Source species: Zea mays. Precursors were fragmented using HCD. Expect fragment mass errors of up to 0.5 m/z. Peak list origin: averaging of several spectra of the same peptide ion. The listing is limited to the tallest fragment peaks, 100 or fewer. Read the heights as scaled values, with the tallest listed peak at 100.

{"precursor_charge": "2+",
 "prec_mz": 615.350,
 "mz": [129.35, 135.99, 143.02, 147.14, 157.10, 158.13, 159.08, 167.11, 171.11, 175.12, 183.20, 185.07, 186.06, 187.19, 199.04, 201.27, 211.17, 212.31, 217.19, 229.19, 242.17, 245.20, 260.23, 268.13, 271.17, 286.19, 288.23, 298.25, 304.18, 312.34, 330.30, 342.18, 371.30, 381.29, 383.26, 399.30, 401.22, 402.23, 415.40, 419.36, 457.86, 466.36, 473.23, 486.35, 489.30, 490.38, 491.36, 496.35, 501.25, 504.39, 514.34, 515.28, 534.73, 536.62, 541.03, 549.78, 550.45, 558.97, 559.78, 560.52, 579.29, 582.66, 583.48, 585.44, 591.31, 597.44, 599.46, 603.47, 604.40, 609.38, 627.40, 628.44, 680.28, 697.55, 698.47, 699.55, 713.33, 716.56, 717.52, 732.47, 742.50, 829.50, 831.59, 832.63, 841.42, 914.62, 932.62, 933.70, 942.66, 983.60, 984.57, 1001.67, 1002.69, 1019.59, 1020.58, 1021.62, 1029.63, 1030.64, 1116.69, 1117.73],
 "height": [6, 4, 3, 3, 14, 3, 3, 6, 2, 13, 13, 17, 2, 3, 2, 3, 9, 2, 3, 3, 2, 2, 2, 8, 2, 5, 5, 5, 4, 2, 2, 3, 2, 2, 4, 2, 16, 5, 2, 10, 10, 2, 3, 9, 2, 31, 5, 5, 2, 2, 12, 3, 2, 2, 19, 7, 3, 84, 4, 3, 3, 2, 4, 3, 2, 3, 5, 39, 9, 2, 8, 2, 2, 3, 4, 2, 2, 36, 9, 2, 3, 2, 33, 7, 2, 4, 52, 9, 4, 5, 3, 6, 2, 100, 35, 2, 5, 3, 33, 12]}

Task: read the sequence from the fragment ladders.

Converting the precursor at m/z 615.350 (2+) to neutral mass gives 1228.685 Da.

y series, C-terminal residue first, counted from water plus a proton (19.018):
y1 175.12: +156.10 = R
y2 288.23: +113.11 = L/I
y3 419.36: +131.13 = M
y4 490.38: +71.02 = A
y5 603.47: +113.09 = L/I
y6 716.56: +113.09 = L/I
y7 831.59: +115.03 = D
y8 932.62: +101.03 = T
y9 1019.59: +86.97 = S
y10 1116.69: +97.10 = P
Intact peptide (MH+) less the final y ion: 113.00 = L/I

In the b series, reading runs from the N-terminus and begins at a proton (1.007):
b2 211.17: +210.16 = tentatively L/I + P, order unknown
b3 298.25: +87.08 = S
b4 399.30: +101.05 = T
b5 514.34: +115.04 = D
b6 627.40: +113.06 = L/I
b 942.66: +315.26 = tentatively E + W, order unknown
From the end of the b ladder to the whole peptide (MH+, less water): 269.02 = tentatively L/I + R, order unknown

Match: IPSTDLLAMLR, calculated mass 1228.685 Da. Caveat: nothing in these steps tells L from I.

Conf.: firm
Fragment matches:
m/z 175.12: y1
m/z 288.23: y2
m/z 419.36: y3
m/z 490.38: y4
m/z 603.47: y5
m/z 716.56: y6
m/z 831.59: y7
m/z 932.62: y8
m/z 1019.59: y9
m/z 1116.69: y10
m/z 558.97: y10(2+)
m/z 211.17: b2
m/z 298.25: b3
m/z 399.30: b4
m/z 514.34: b5
m/z 627.40: b6
m/z 942.66: b9
m/z 457.86: y8-H2O(2+)
m/z 1001.67: y9-H2O
m/z 381.29: b4-H2O
m/z 496.35: b5-H2O
m/z 609.38: b6-H2O
m/z 183.20: a2
m/z 371.30: a4
m/z 486.35: a5
m/z 599.46: a6
m/z 491.36: y4 M+1
m/z 515.28: b5 M+1
m/z 604.40: y5 M+1
m/z 628.44: b6 M+1
m/z 717.52: y6 M+1
m/z 832.63: y7 M+1
m/z 933.70: y8 M+1
m/z 1020.58: y9 M+1
m/z 1117.73: y10 M+1